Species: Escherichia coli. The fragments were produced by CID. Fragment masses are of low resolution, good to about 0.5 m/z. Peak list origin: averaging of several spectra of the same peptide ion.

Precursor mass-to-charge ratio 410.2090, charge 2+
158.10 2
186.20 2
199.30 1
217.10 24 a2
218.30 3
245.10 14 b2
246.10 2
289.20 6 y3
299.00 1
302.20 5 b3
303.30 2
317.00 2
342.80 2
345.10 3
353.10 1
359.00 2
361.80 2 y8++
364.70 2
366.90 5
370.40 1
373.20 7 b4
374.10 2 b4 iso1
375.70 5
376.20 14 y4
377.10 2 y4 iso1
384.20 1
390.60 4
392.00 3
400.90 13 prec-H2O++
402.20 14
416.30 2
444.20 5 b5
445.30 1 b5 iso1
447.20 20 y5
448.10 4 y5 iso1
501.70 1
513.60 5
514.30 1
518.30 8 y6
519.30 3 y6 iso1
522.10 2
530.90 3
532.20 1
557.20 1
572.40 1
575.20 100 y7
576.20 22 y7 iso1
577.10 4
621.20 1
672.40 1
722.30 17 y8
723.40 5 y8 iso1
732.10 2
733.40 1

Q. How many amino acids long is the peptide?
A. It has 9 residues.

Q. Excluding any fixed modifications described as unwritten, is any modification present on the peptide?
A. No, none.

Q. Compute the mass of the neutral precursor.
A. Mass (neutral) 818.403 Da, computed as (m/z − 1.00728) × 2.

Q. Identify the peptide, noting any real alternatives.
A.
1) PFGAASGGR, probability 0.99

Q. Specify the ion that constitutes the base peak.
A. Assignment for m/z 575.20: y7, i.e. the last 7 residues (GAASGGR), charge 1+.

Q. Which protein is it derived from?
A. 2-dehydro-3-deoxyphosphooctonate aldolase (kdsA, P0A715), residues 209 to 217.